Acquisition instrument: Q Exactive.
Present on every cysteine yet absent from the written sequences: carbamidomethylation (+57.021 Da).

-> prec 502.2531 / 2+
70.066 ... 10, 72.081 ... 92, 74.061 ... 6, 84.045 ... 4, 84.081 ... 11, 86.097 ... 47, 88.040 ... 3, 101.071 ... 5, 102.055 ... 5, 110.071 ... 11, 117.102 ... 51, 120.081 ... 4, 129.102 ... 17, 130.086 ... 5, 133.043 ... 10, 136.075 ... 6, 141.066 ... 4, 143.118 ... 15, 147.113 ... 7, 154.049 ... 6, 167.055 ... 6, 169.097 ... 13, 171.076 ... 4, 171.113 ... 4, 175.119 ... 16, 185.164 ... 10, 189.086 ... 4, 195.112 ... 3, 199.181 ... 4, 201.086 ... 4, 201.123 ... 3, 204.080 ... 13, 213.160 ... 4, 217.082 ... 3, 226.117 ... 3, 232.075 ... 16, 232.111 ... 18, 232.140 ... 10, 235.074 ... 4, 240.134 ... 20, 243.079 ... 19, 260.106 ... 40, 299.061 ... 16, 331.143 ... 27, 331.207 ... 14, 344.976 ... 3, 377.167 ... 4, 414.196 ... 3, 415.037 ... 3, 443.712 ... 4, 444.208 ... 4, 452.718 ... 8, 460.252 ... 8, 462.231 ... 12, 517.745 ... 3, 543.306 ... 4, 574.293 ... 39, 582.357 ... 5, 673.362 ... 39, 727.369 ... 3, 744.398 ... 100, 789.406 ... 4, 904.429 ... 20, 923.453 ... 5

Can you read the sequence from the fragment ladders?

Neutral precursor mass: 1002.492 Da, from m/z 502.2531 at charge 2+.

y ladder (C-terminus first), start = water + proton (19.018):
y1 175.119: +156.101 = R
y2 232.140: +57.021 = G
y3 331.207: +99.067 = V
y4 460.252: +129.045 = E
y5 574.293: +114.041 = N
y6 673.362: +99.069 = V
y7 744.398: +71.036 = A
y8 904.429: +160.031 = C(+57.02)
Step from the final y ion to the whole peptide (MH+): 99.07 = V

b ions, from the N-terminus, starting at a proton (1.007):
b2 260.106: +259.099 = a mass that would fit C(+57.02) + V, or M + Q
b3 331.143: +71.037 = A

VCAVNEVGR, calculated mass 1002.492 Da, is the peptide that was matched.

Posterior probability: 99%
Fragment ions:
V immonium 72.081
E-H2O immonium 84.045
E immonium 102.055
C(cam) immonium 133.043
int(AV-CO) 143.118
int(AV) 171.113
y(1) 175.119
int(CA-CO) 204.080
int(CA) 232.075
a(2) 232.111
y(2) 232.140
b(2) 260.106
b(3) 331.143
y(3) 331.207
int(AVNE) 414.196
y(8)-H2O(2+) 443.712
y(8)-NH3(2+) 444.208
y(8)(2+) 452.718
y(4) 460.252
y(5) 574.293
y(6) 673.362
y(7)-NH3 727.369
y(7) 744.398
y(8) 904.429